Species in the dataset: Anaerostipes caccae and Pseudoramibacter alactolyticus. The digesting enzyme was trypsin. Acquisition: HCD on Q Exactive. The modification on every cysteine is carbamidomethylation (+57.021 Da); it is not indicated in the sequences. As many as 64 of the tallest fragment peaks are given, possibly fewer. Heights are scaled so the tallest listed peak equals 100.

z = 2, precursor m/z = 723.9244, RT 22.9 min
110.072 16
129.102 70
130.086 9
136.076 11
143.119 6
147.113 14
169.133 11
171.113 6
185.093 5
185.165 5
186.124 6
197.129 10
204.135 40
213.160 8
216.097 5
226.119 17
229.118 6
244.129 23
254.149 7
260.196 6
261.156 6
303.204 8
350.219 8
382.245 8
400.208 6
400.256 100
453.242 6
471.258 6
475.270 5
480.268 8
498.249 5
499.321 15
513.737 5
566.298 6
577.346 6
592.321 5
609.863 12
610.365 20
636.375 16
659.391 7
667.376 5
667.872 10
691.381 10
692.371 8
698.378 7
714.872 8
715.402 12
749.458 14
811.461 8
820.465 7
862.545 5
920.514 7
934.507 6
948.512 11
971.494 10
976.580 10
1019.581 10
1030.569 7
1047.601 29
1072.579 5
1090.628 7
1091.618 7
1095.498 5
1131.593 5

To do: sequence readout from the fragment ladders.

The precursor's neutral mass is 1445.834 Da, given m/z 723.9244 and charge 2+.

y ladder, starting at 19.018 for water plus a proton, read from the C-terminus:
y1 147.113: +128.095 = K
y2 204.135: +57.022 = G
y3 303.204: +99.069 = V
y4 400.256: +97.052 = P
y5 499.321: +99.065 = V
y6 636.375: +137.054 = H
y7 749.458: +113.083 = L/I
y8 862.545: +113.087 = L/I
y9 976.580: +114.035 = N
y10 1090.628: +114.048 = N
From the last y ion to the whole peptide (MH+): 356.21 = a gap, not read here

Reading from the N-terminal end, the b series starts at a proton (1.007):
b2 229.118: +228.111 = a gap that could be D + L/I, or E + V, or M + P
b4 471.258: +242.140 = a gap that could be E + L/I, or K + N
b6 698.378: +227.120 = a gap that could be A + R, or L/I + N, or Q + V
b7 811.461: +113.083 = L/I
b8 948.512: +137.051 = H

From b 229.118, y 1090.628 and the neutral mass: 128.10 = K

The steps fix {228.111}KNNLLHVPVGK, where a mass stands for residues that they leave open. I and L are not distinguished.

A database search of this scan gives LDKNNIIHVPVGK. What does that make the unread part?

228.111: LD, 228.111 by calculation
Whole peptide: calculated 1445.835 Da, measured 1445.834.

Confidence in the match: firm, 99%
Labelled peaks: [(110.072, "imm(H)"), (129.102, "y1-H2O"), (130.086, "y1-NH3"), (147.113, "y1"), (169.133, "internal-VP-CO"), (186.124, "y2-H2O"), (197.129, "internal-VP"), (204.135, "y2"), (229.118, "b2"), (244.129, "internal-DK"), (254.149, "internal-PVG"), (303.204, "y3"), (350.219, "internal-IHV"), (382.245, "y4-H2O"), (400.256, "y4"), (453.242, "b4-H2O"), (471.258, "b4"), (499.321, "y5"), (609.863, "y11^2+"), (636.375, "y6"), (667.376, "y12^2+"), (698.378, "b6"), (715.402, "precursor-NH3^2+"), (749.458, "y7"), (811.461, "b7"), (862.545, "y8"), (948.512, "b8"), (976.580, "y9"), (1030.569, "b9-NH3"), (1047.601, "b9"), (1090.628, "y10")]